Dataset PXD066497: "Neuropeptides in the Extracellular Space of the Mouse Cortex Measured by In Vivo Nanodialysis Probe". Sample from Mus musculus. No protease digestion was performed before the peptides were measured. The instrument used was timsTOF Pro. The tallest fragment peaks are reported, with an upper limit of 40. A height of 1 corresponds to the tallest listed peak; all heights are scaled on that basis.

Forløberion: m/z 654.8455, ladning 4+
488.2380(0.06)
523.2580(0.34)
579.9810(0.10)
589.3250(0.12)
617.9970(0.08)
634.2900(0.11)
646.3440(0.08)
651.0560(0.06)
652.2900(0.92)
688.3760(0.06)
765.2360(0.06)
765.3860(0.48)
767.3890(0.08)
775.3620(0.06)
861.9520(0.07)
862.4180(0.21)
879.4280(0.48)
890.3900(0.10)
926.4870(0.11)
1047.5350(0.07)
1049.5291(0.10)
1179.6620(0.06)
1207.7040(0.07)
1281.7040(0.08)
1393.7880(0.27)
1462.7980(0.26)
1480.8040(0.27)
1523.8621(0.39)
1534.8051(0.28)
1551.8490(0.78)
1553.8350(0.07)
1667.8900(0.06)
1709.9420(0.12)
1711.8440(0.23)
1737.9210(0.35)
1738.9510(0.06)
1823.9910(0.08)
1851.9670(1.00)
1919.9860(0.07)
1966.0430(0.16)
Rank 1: (ac)-AAYKLVLIRHGESAWNLENRFS
Assignment confidence: 90%
Modifications: acetylation on the N-terminus
Elemental formula: C119H182N34O33
Monoisotopic mass: 2615.3609 Da
Error: -3.0 ppm
Bond coverage: 9 of 21
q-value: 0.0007
Species: Mus musculus
Residues whose order the peaks leave open: A1-L5, V6-H10, G11-E12, N19-S22
Peak labels:
488.2380(0.06) [?]
523.2580(0.34) [y4]
579.9810(0.10) [b15^3]
589.3250(0.12) [b5]
617.9970(0.08) [b16^3]
634.2900(0.11) [y5-H2O]
646.3440(0.08) [?]
651.0560(0.06) [?]
652.2900(0.92) [y5]
688.3760(0.06) [b12-H2O^2]
765.2360(0.06) [?]
765.3860(0.48) [y6]
767.3890(0.08) [?]
775.3620(0.06) [?]
861.9520(0.07) [?]
862.4180(0.21) [y7-NH3]
879.4280(0.48) [y7]
890.3900(0.10) [?]
926.4870(0.11) [b16^2]
1047.5350(0.07) [b18^2]
1049.5291(0.10) [?]
1179.6620(0.06) [?]
1207.7040(0.07) [b10]
1281.7040(0.08) [?]
1393.7880(0.27) [b12]
1462.7980(0.26) [b13-H2O]
1480.8040(0.27) [b13]
1523.8621(0.39) [a14]
1534.8051(0.28) [b14-NH3]
1551.8490(0.78) [b14]
1553.8350(0.07) [?]
1667.8900(0.06) [?]
1709.9420(0.12) [a15]
1711.8440(0.23) [?]
1737.9210(0.35) [b15]
1738.9510(0.06) [?]
1823.9910(0.08) [?]
1851.9670(1.00) [b16]
1919.9860(0.07) [?]
1966.0430(0.16) [?]